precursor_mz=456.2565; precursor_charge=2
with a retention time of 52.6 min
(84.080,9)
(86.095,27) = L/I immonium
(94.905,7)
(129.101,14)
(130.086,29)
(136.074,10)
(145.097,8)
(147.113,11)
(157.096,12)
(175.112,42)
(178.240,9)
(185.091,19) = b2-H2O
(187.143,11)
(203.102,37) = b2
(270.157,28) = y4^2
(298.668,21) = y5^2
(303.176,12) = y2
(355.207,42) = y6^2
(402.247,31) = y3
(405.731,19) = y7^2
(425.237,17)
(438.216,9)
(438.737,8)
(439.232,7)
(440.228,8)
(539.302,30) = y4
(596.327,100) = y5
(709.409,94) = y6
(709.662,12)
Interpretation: TTLGHVQR, 99%
PTMs: none
Calculated monoisotopic mass: 910.4985 Da
Precursor error: -0.0 ppm
Intensity explained: 67%
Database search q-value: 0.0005
Neutral mass: 910.498 Da
Residues the ladder does not order: Q7-R8

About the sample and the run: Conditions of this sample: organism: Saccharomyces cerevisiae. The digestion used trypsin. Ion dissociation was performed by HCD.